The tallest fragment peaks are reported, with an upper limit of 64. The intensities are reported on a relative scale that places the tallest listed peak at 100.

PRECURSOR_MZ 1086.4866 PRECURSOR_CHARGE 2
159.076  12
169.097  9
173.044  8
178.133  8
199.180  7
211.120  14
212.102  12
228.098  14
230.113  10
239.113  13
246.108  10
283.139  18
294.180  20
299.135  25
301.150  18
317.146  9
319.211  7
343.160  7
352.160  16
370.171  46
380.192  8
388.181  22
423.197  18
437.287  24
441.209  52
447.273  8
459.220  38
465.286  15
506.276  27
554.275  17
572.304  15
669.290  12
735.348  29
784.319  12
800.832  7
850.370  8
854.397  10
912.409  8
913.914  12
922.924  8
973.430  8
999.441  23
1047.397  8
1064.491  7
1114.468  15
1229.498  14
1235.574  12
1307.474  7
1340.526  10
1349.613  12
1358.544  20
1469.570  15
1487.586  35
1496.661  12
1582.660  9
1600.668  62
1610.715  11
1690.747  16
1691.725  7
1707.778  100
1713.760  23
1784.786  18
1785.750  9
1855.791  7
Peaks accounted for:
mz,ion
159.076,b2
212.102,int. ASA-H2O
228.098,b3-H2O
230.113,int. ASA
246.108,b3
294.180,y2
299.135,b4-H2O
301.150,int. ASAA
317.146,b4
370.171,b5-H2O
388.181,b5
441.209,b6-H2O
459.220,b6
572.304,b7
669.290,y5
784.319,y6
800.832,y13 2+
912.409,y7
999.441,y8
1114.468,y9
1229.498,y10
1340.526,y11-H2O
1358.544,y11
1469.570,y12-H2O
1487.586,y12
1582.660,y13-H2O
1600.668,y13
1713.760,y14
1784.786,y15
First choice: SASAAAILEEDDSKDDMEFK, 99%
Modifications: none
Precursor error: +0.5 ppm
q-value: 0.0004
Protein match: Rhoptry-associated protein 1 (PF3D7_1410400, Q8ILZ1)
Observed mass: 2170.959 Da

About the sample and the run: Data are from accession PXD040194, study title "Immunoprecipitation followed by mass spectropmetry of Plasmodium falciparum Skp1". The sample was taken from Plasmodium falciparum 3D7. Cleavage enzyme: trypsin. Fragmentation: HCD; instrument: Q Exactive HF.